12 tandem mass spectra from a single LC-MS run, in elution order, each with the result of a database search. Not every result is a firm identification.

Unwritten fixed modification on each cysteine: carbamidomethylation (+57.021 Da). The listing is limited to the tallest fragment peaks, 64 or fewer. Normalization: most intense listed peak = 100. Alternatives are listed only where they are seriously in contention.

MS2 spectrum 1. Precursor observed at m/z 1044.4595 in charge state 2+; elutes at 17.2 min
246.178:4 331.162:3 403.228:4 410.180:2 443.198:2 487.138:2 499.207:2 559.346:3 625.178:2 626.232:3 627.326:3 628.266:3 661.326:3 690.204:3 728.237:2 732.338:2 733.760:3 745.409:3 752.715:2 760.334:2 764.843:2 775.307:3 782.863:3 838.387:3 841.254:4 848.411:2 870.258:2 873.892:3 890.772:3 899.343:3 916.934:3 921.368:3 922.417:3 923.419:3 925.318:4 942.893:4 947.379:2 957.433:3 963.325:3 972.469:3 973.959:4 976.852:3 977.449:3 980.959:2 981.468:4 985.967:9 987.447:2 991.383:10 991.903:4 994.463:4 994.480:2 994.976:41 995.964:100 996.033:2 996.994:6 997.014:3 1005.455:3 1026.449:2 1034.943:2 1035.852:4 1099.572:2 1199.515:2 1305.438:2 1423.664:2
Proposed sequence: unidentified

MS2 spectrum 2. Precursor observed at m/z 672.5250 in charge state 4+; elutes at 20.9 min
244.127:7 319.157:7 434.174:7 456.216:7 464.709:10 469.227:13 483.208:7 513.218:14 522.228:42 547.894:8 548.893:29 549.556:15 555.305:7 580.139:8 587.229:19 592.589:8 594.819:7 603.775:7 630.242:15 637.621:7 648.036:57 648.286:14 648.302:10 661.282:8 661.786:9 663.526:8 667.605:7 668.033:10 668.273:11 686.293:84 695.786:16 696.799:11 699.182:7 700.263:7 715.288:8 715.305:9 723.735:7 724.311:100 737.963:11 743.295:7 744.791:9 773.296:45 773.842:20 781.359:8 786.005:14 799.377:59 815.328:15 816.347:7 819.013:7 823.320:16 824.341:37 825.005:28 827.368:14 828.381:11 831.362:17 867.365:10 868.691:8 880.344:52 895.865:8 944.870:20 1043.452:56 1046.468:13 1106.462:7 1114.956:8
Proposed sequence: none found

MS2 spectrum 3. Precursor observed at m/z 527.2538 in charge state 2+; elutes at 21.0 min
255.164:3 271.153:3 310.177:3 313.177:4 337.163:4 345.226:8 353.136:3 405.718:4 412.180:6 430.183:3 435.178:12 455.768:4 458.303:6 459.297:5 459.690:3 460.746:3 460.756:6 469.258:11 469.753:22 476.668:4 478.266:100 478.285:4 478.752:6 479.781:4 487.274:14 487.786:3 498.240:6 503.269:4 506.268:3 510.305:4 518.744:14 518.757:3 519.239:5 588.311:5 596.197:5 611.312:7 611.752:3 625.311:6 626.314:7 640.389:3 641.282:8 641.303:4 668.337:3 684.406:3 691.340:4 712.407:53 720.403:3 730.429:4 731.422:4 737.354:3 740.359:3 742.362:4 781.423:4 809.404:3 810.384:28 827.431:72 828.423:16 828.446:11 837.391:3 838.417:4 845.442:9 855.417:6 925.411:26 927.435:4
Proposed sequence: KDGQS(ph)LGIR 0.98
Chemical formula: C40H73N14O17P
Cleavages seen: 5 of 8
Species: Homo sapiens
Annotation: [(345.226, "y3"), (458.303, "y4"), (625.311, "y5"), (810.384, "y7"), (925.411, "y8"), (596.197, "b5"), (712.407, "y7-H3PO4"), (827.431, "y8-H3PO4"), (412.180, "b4-NH3"), (498.240, "b5-H3PO4"), (611.312, "b6-H3PO4"), (668.337, "b7-H3PO4"), (781.423, "b8-H3PO4"), (478.266, "parent-H3PO4^2+"), (518.744, "parent-NH3^2+")]

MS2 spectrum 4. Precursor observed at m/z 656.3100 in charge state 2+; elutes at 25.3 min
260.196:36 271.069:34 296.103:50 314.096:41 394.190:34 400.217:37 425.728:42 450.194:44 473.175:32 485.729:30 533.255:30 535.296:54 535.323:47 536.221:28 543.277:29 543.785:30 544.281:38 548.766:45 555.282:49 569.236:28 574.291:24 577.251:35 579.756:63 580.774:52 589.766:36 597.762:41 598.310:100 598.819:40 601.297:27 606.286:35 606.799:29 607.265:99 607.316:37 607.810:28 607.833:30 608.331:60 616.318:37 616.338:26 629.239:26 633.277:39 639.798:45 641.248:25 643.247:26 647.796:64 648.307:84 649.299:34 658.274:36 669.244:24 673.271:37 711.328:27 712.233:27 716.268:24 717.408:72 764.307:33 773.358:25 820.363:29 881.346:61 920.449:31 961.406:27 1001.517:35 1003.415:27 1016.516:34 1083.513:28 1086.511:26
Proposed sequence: KS(ph)PDSDVAATLK 0.60
Annotation: [(260.196, "y2"), (717.408, "y7"), (1016.516, "y10"), (296.103, "b2"), (543.277, "y11-H3PO4^2+"), (711.328, "b7-H3PO4"), (607.316, "parent-H3PO4^2+"), (647.796, "parent-NH3^2+")]

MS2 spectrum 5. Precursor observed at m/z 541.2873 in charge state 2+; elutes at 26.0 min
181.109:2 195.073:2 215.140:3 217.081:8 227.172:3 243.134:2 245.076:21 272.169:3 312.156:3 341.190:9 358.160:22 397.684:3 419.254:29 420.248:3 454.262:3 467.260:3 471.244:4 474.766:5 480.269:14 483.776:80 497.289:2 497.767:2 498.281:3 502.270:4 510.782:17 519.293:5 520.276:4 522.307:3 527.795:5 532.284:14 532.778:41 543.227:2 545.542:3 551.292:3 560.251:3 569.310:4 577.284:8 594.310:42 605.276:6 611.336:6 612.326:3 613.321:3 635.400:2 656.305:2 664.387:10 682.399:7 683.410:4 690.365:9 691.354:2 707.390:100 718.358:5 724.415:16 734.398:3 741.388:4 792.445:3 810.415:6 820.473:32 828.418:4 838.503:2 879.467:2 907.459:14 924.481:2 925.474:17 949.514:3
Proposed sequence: none found

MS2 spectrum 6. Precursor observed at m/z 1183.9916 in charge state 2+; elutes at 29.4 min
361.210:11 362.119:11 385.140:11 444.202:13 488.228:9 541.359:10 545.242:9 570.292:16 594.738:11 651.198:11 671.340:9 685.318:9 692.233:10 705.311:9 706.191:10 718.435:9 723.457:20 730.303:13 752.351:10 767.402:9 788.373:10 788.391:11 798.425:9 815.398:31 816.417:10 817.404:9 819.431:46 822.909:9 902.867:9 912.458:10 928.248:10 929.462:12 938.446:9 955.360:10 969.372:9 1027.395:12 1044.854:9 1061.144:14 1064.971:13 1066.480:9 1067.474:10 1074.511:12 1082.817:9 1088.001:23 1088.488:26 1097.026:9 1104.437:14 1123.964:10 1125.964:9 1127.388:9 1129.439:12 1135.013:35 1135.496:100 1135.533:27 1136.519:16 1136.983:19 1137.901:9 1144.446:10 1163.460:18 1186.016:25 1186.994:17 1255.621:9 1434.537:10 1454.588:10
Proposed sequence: RS(ph)STMGELEEEPAQGDSNPPR 0.25 or RSS(ph)TMGELEEEPAQGDSNPPR 0.25 or RSST(ph)MGELEEEPAQGDSNPPR 0.10
Positional isomers that this scan does not fully resolve.
Annotation under the best match: [(570.292, "y5"), (685.318, "y6"), (545.242, "b5-H3PO4"), (1135.013, "parent-H3PO4^2+")]

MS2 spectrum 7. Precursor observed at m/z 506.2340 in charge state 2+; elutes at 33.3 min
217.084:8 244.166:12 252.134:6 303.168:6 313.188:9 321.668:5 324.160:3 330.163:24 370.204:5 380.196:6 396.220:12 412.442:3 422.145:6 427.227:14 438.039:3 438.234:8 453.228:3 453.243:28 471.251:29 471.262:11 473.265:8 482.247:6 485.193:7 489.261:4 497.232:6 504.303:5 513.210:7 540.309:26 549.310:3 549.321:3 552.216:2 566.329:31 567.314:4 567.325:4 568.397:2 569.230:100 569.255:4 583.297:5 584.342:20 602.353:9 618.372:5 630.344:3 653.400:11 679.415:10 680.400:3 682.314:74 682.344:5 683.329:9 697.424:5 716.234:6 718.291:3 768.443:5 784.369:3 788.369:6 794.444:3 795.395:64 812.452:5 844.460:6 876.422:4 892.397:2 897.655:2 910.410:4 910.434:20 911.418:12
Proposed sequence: no peptide assigned

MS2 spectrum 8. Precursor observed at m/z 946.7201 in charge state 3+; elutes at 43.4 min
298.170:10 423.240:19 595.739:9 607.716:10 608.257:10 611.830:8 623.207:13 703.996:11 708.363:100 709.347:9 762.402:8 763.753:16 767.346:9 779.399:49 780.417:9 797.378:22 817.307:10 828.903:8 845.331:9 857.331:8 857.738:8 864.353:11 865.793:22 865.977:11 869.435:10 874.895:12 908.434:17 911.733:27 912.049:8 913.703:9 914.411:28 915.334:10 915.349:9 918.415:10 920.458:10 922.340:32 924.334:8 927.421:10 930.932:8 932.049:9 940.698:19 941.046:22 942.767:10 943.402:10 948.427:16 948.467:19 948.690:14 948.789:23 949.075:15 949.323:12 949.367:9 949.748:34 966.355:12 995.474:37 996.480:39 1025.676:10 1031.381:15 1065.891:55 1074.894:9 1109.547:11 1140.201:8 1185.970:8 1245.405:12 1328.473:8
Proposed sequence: unknown

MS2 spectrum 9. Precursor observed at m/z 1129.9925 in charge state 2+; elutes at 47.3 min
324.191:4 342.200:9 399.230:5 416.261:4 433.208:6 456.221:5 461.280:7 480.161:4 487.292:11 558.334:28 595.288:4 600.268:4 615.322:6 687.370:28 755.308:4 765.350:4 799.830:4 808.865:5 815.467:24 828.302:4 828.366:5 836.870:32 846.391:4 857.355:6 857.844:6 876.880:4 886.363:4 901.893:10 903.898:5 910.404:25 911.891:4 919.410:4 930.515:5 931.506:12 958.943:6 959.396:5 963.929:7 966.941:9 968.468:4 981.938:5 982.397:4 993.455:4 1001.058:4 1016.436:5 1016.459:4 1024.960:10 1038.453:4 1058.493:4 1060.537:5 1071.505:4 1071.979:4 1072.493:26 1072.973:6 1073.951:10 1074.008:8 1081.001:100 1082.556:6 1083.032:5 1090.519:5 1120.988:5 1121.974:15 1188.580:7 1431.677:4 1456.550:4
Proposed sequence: no reliable match

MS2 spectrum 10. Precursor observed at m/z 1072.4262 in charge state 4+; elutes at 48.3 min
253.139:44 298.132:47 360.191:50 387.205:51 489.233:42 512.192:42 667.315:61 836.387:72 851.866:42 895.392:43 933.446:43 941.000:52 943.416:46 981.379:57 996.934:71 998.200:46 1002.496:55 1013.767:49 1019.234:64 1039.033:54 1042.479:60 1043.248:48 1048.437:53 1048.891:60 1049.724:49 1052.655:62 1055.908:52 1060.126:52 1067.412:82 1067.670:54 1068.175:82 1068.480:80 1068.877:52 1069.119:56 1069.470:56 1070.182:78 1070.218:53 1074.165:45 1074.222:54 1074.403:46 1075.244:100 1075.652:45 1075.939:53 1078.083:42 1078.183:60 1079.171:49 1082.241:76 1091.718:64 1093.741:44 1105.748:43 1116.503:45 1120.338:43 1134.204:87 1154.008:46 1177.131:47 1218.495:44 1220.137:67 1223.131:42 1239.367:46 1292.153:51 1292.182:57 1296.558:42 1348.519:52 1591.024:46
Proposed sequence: none found

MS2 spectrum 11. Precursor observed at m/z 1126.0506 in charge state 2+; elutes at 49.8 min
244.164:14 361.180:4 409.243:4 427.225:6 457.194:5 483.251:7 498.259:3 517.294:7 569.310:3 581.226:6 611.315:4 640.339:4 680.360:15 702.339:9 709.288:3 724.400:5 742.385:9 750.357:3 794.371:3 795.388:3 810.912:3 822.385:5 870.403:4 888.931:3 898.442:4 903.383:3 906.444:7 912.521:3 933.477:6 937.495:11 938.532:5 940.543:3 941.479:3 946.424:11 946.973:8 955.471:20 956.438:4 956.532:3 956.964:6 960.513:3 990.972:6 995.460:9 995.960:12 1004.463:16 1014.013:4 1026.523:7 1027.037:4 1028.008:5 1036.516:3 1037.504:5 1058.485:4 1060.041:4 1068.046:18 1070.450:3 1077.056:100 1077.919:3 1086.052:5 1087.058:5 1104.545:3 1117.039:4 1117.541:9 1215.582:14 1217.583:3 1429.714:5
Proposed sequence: M(ox)AQRLGEWARGPSDATGLYR 0.60
Annotation: [(680.360, "y6"), (795.388, "y7"), (1036.516, "y10"), (1215.582, "b10"), (1117.039, "parent-H2O^2+"), (1117.541, "parent-NH3^2+")]

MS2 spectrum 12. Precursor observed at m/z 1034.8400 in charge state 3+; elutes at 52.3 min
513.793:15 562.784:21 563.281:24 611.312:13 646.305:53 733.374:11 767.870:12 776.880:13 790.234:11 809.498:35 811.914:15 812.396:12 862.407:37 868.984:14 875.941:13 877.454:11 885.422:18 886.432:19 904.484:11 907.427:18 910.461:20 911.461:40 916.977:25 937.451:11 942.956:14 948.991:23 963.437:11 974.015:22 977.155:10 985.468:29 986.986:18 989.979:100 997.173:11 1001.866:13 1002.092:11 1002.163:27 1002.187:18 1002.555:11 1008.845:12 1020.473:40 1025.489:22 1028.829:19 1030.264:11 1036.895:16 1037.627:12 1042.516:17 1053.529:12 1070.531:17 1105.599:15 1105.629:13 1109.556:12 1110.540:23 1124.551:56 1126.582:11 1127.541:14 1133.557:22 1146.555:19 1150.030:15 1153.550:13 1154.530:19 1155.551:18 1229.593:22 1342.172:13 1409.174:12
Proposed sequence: unassigned

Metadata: This sample is of Homo sapiens origin. Digest: trypsin. Instrument = autoflex.